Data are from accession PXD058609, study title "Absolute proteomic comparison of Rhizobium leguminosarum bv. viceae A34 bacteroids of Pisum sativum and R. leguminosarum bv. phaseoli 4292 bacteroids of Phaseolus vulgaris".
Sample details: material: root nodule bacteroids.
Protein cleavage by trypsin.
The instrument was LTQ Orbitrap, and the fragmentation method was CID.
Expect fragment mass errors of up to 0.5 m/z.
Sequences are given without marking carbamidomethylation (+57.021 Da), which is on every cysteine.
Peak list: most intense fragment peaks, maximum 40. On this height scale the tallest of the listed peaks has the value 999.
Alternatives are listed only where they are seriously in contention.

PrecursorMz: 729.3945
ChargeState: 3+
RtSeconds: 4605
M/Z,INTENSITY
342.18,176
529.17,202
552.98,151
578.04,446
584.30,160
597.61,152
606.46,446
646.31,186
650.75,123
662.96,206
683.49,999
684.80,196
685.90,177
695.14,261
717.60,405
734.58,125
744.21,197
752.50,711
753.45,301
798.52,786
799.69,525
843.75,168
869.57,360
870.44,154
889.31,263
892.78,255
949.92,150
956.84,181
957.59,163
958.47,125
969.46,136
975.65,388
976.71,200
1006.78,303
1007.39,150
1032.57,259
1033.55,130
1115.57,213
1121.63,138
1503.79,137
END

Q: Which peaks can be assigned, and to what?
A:
  683.49 y6
  798.52 y7 +D
  869.57 y8 +A
  529.17 y10²⁺ +TS
  578.04 y11²⁺ +P
  606.46 y12²⁺ +G
  662.96 y13²⁺ +I
  584.30 b6
  975.65 b9 +FMI
  1032.57 b10 +G
  695.14 b14²⁺
  1503.79 b15 +D
  752.50 b15²⁺
  1006.78 b20²⁺
  597.61 y12-H2O²⁺
  799.69 y7 iso1
  870.44 y8 iso1
  976.71 b9 iso1
  1033.55 b10 iso1

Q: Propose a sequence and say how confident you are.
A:
- KLGVDAFMIGPTSADPALQVR (near certain)